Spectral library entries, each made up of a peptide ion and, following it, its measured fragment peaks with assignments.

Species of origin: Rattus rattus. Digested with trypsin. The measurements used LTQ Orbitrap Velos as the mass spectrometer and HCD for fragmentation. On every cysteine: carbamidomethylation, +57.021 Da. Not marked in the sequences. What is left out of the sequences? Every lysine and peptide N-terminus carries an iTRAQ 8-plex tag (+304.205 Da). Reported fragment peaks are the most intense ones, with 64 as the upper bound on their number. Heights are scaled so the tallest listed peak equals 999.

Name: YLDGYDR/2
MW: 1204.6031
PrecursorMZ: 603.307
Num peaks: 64
110.071 335
112.087 136 R-NH3 immonium
130.068 31
130.098 80
132.069 30
136.076 989 Y immonium
139.087 59
140.082 36
141.094 117
143.100 108
145.101 106
147.044 139
147.108 63
156.113 40
157.098 66
158.056 144
158.092 358 y1-NH3
159.104 113
161.111 122
163.111 120
165.118 53
173.056 48 internal DG
174.055 74
175.119 999 y1
183.113 31
185.092 40
193.097 273 internal GY-CO
201.184 210
202.050 45
203.184 104
205.190 47
209.139 63
212.103 55
221.092 87 internal GY
229.118 69 internal LD
230.112 34
238.082 37
249.160 117
250.089 33
251.103 31 internal YD-CO
255.109 62
255.145 40
271.177 58
273.119 214 y2-NH3
279.097 61 internal YD
286.139 55 internal LDG
288.203 89
290.114 37
290.145 73 y2
304.226 72
335.179 41
336.119 47 internal DGY
387.271 42
415.146 82
420.237 31
429.089 37
436.182 36 y3-NH3
440.278 57 a1
445.120 234
445.251 111
468.272 117 b1
475.191 38
493.203 37 y4-NH3
510.231 290 y4
How sure: confident

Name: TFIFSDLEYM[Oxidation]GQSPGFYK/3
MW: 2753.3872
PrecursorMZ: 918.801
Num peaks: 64
101.071 65 Q immonium
136.075 999 Y immonium
139.086 62
141.094 129
143.100 124
145.107 131
147.109 123
149.117 60
155.081 378 internal PG
157.097 92
198.087 67
199.071 127
201.184 410
203.183 301
205.064 95 internal M[Oxidation]G
205.190 116
215.122 69
219.194 255
221.194 125
222.091 78
223.200 58
230.081 371
233.131 56
242.113 72 internal SPG
243.134 75 internal LE
247.108 104
256.092 111
258.126 79
269.123 85
273.120 69 internal GQS
274.155 63
302.150 237 internal PGF
305.209 88 whole tag
311.106 123 internal YM[Oxidation]
332.123 98 internal FSD-H2O
350.136 64 internal FSD
361.188 66
362.232 157
388.245 361
396.195 61
406.256 361 b1
422.137 84
437.219 99
445.120 141
451.314 545 y1
507.318 79
509.297 56
525.330 224 a2
535.314 266 b2-H2O
553.325 707 b2
614.377 387 y2
638.414 254 a3
648.395 57 b3-H2O
666.409 804 b3
761.446 123 y3
785.480 59 a4
813.478 218 b4
818.465 187 y4
900.510 60 b5
915.520 280 y5
997.526 77 b6-H2O
1015.537 640 b6
1128.619 103 b7
1257.663 147 b8
How sure: confident

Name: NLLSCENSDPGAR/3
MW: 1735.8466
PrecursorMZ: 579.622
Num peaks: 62
102.055 35 E immonium
105.066 47
112.087 14 R-NH3 immonium
133.043 67 C(cam) immonium
141.095 18
143.101 17
145.108 21
147.110 20
153.109 22
155.082 43 internal PG
157.061 18
158.092 48 y1-NH3
175.119 151 y1
186.124 13
199.072 23
200.619 30 y4 2+
201.184 40
202.083 13 internal NS
203.184 20
210.131 11
213.033 17
219.194 30
221.195 11
226.082 12
226.119 58 internal PGA
229.130 16 y2-NH3
232.141 15
243.146 39
246.156 12 y2
248.070 28 internal SC
255.146 14
262.086 21 internal CE-CO
286.101 10
286.152 42 y3-NH3
290.080 17 internal CE
303.177 36 y3
305.209 21 whole tag
340.198 32
366.177 14
374.231 14
382.219 29 y4-H2O
383.204 155 y4-NH3
391.260 41 a1
400.231 999 y4
418.250 22
419.253 718 b1
429.087 26
445.120 159
445.204 15
451.313 11
504.343 186 a2
531.336 12
532.337 385 b2
600.396 11
602.289 12 y6
617.427 21 a3
645.422 69 b3
714.444 33 b4-H2O
716.332 27 y7
732.457 13 b4
845.376 16 y8
1092.436 14 y10
How sure: confident